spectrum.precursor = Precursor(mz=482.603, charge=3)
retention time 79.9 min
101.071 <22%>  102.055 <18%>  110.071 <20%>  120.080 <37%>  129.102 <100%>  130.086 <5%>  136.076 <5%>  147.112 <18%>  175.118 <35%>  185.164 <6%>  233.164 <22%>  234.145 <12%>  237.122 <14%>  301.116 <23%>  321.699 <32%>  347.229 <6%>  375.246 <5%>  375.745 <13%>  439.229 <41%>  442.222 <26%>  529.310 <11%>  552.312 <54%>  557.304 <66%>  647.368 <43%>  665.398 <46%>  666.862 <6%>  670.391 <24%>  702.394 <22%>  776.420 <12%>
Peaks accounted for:
y1: 147.11
y2: 234.15
y3: 347.23
y7: 647.37
y8: 776.42
y13²⁺: 666.86
b5: 557.30
b6: 670.39
y1-H2O: 129.10
y1-NH3: 130.09
a5: 529.31
imm. E: 102.06
Peptide matches:
#1 IGRTEIEGSGVLSK - high
Mods: none; Explained intensity: 43%; Bond coverage: 7 of 13; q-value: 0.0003; Taxon: Pseudomonas putida; Precursor neutral mass: 1444.787 Da; Stretches of unproven order: G2-E5, G8-V11
Probable co-eluting peptide: DGQLIYTR [z=2] - y1 175.12, b3 301.12, y3 439.23, y4 552.31, y5 665.40

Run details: Sample species: Pseudomonas putida KT2440. Experimental condition: strain: PaW85 (KT2440 isogenic); material: whole cells; genotype: rluA deletion; medium: M9 glucose + casamino acids; time: mid-log phase. Protease for the digest: trypsin. Tandem mass spectra were obtained on LTQ Orbitrap XL.